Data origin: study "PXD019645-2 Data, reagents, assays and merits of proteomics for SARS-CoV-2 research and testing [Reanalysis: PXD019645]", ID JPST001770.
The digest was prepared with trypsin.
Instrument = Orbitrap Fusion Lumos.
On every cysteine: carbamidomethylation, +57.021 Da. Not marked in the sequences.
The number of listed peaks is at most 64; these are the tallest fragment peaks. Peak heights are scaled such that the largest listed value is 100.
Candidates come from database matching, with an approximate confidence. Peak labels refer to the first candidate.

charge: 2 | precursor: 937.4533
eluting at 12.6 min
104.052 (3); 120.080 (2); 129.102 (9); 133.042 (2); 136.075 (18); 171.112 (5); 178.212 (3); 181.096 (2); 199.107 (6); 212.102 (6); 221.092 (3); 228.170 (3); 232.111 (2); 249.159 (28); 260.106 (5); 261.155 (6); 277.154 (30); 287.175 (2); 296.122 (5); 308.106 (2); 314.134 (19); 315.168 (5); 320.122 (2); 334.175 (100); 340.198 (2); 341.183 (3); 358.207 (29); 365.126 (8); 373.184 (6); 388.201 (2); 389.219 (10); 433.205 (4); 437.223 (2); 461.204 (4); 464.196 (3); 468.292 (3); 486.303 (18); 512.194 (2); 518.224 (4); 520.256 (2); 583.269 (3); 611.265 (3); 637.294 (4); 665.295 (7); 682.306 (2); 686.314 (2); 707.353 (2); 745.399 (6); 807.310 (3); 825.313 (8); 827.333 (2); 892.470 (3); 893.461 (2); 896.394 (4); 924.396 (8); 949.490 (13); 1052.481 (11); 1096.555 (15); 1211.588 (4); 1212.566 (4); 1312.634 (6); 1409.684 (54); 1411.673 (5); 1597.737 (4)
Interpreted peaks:
imm(M) 104.052
imm(F) 120.080
y1-18 129.102
imm(C(cam)) 133.042
imm(Y) 136.075
int PT-28 171.112
int PT-18 181.096
int PT 199.107
int PN 212.102
int YG 221.092
int VK 228.170
int CV-28 232.111
a2 249.159
int CV 260.106
y2 261.155
b2 277.154
int PTD-18 296.122
int FC 308.106
int PTD 314.134
int DFG 320.122
b3 334.175
y3-18 340.198
y3-17 341.183
y3 358.207
int GFC 365.126
int CVK 388.201
int PTDF 461.204
int GFCV 464.196
y4-18 468.292
y4 486.303
int FGFC 512.194
int PTDFG 518.224
int PTDFGF 665.295
y6 745.399
y7 892.470
y8 949.490
y9 1096.555
y10 1211.588
y11 1312.634
y12 1409.684
y14 1597.737
Top hit: LYGMPTDFGFCVKPNK
Match probability: 99%
Theoretical neutral mass: 1872.8903 Da; Explained intensity: 82%; Bonds covered: 12 of 15; Precursor neutral mass: 1872.892 Da; Residues the ladder does not order: L1-Y2, C11-V12, N15-K16